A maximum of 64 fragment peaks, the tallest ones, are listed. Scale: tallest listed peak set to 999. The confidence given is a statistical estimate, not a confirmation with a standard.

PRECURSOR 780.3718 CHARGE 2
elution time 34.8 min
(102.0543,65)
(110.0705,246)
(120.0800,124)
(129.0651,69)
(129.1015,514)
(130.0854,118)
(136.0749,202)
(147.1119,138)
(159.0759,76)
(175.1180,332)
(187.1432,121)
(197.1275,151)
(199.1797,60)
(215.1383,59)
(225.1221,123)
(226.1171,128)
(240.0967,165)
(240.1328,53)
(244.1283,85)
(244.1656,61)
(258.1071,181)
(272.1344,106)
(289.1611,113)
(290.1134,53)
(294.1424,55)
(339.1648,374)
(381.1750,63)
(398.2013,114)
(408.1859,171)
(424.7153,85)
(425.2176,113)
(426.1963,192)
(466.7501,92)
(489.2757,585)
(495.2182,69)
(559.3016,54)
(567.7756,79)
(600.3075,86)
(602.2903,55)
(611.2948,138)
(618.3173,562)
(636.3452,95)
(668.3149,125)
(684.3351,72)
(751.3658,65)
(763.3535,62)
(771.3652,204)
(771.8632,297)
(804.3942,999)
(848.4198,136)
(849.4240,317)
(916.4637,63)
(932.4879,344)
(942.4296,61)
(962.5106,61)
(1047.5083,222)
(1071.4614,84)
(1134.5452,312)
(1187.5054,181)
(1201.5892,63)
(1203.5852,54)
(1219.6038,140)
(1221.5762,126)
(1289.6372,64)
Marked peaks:
175.12 y1
289.16 y2
489.28 y4
618.32 y5
804.39 y6
932.49 y7
466.75 y7^2+
1047.51 y8
1134.55 y9
567.78 y9^2+
1221.58 y10
611.29 y10^2+
668.31 y11^2+
225.12 b2
339.16 b3
426.20 b4
942.43 b8
1071.46 b9
272.13 y2-17
600.31 y5-18
1203.59 y10-18
602.29 y10-18^2+
408.19 b4-18
495.22 b5-18
197.13 a2
398.20 a4
771.37 precursor-18^2+
771.86 precursor-17^2+
244.13 internal-DK
102.05 imm E
Assignment: (pyro)-QLNSSDKWESINR 90%
Modified residues: cyclisation to pyroglutamate on the N-terminus
Molecular formula: C66H102N20O24
Theoretical neutral mass: 1558.7376 Da
Observed mass: 1558.729 Da
Residues the ladder does not order: Q1-L2, S10-I11

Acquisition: Sampled organism(s): Prevotella intermedia ATCC 25611 = DSM 20706. Experimental condition: strain: ATCC 25611; medium: brain-heart infusion and tryptic soy broth with hemin, vitamin K and cysteine; time: 24 h growth. Cleavage enzyme: trypsin. These spectra were measured on Orbitrap Fusion Lumos.